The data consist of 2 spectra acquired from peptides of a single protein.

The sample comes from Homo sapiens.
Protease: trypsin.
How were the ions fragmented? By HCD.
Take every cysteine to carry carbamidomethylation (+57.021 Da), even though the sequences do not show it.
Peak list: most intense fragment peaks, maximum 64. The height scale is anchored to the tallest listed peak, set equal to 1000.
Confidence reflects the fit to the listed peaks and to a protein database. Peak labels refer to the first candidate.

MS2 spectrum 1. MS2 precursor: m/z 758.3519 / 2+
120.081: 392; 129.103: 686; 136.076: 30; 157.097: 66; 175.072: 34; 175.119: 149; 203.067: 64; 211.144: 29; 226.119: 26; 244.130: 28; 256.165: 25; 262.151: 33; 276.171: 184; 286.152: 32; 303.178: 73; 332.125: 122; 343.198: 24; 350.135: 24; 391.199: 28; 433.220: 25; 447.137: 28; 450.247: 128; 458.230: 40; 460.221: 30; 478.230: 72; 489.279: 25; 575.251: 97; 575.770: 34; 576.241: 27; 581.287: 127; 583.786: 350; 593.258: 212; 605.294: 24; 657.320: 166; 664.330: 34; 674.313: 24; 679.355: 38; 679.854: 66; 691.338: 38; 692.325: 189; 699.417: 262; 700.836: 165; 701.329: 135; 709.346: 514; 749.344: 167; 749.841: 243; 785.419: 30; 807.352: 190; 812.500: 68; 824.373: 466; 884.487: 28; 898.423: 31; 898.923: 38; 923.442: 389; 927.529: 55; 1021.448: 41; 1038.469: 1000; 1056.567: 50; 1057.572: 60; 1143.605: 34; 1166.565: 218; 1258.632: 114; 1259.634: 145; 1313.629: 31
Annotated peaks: {"y1+ +R": 175.12, "y2+ +Q": 303.18, "y3+ +F": 450.25, "y4+ +M": 581.29, "y5+ +Q": 709.35, "y6+ +D": 824.37, "y7+ +V": 923.44, "y8+ +D": 1038.47, "y9+ +K": 1166.57, "y9++": 583.79, "y10+ +F": 1313.63, "y10++": 657.32, "y11++ +S": 700.84, "b2+ +N(deam)S": 203.07, "b3+ +F": 350.14, "b4+ +K": 478.23, "b5+ +D": 593.26, "b6+ +V": 692.33, "b7+ +D": 807.35, "y2-NH3+": 286.15, "y3-NH3+": 433.22, "y8-NH3+": 1021.45, "b3-H2O+": 332.13, "b4-H2O+": 460.22, "b5-H2O+": 575.25, "b6-H2O+": 674.31, "a2+": 175.07, "a6+": 664.33, "parent-H2O++": 749.34, "parent-NH3++": 749.84, "int. KD": 244.13, "int. FK": 276.17, "int. KDV": 343.20, "int. FKD": 391.20, "immonium F": 120.08}
Likeliest peptide: N(deam)SFKDVDQMFQR (secure, 99%)

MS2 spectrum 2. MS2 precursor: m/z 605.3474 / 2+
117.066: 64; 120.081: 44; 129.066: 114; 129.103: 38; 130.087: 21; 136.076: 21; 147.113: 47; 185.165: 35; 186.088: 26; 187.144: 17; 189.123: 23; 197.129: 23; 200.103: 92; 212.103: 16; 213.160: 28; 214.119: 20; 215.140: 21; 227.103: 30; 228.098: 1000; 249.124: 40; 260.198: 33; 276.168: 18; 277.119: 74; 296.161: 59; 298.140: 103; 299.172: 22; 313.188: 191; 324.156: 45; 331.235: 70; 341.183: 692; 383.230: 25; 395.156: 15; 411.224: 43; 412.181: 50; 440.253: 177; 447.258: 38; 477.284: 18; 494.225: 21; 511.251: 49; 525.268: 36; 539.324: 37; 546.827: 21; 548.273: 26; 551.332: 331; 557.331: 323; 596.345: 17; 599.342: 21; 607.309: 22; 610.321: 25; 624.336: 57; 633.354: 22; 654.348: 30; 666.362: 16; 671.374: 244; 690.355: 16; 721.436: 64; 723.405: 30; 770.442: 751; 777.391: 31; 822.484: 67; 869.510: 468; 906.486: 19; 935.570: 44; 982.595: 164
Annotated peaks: {"y1+ +K": 147.11, "y2+ +L": 260.20, "y3+ +A": 331.24, "y5+ +PE": 557.33, "y6+ +N": 671.37, "y7+ +V": 770.44, "y8+ +V": 869.51, "y9+ +L": 982.60, "b2+ +(ac)-GQ": 228.10, "b3+ +L": 341.18, "b4+ +V": 440.25, "b5+ +V": 539.32, "y1-H2O+": 129.10, "y1-NH3+": 130.09, "y6-NH3+": 654.35, "y10-H2O++": 546.83, "b3-NH3+": 324.16, "a2+": 200.10, "a3+": 313.19, "parent-H2O++": 596.35, "int. LV-CO": 185.17, "int. NP": 212.10, "int. LV": 213.16, "int. VN": 214.12, "int. PE": 227.10, "int. PEA": 298.14, "int. PEAL": 411.22, "int. NPEA": 412.18}
Likeliest peptide: (ac)-GQLVVNPEALK (secure, 99%)

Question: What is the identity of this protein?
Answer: Guanylate-binding protein 2 (GBP2, P32456).

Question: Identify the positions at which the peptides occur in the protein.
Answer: GQLVVNPEALK (19-29), NSFKDVDQMFQR (369-380).

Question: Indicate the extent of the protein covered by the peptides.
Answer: 4%, that is 23 of 591 residues.